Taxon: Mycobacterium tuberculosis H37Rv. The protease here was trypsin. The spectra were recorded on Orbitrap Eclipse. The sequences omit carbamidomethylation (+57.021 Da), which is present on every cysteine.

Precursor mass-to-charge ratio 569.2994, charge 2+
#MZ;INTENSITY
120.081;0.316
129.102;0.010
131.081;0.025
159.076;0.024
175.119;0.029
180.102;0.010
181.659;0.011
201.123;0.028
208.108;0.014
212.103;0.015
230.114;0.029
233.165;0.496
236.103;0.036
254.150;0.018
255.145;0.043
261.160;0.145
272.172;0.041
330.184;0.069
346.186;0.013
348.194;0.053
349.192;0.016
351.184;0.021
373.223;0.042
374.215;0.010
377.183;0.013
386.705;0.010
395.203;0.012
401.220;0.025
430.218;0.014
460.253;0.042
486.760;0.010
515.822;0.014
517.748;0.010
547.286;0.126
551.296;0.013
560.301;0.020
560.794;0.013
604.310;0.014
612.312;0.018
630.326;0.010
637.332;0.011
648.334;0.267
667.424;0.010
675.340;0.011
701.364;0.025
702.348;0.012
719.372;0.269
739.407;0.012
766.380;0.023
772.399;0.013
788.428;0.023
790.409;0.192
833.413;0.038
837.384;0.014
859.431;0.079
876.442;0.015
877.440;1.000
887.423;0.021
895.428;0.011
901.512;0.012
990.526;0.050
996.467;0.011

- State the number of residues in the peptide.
  Residues: 11.

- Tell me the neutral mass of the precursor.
  A neutral mass of 1136.584 Da follows from (m/z − 1.00728) × 2.

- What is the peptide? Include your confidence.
  FLSAATSSTPR
How sure: confident, 99%

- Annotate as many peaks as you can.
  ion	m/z
y1	175.119
y2	272.172
y3	373.223
y4	460.253
y5	547.286
y6	648.334
y7	719.372
y8	790.409
y9	877.440
y10	990.526
b2	261.160
b3	348.194
y2-NH3	255.145
y6-H2O	630.326
y7-H2O	701.364
y7-NH3	702.348
y7-H2O(2+)	351.184
y8-H2O	772.399
y8-H2O(2+)	386.705
y9-H2O	859.431
y9-H2O(2+)	430.218
y10-H2O(2+)	486.760
b3-H2O	330.184
b4-H2O	401.220
a2	233.165
parent-H2O(2+)	560.301
internal SA-CO	131.081
internal SA	159.076
internal LS	201.123
internal SAA-H2O	212.103
internal SAA	230.114
immonium F	120.081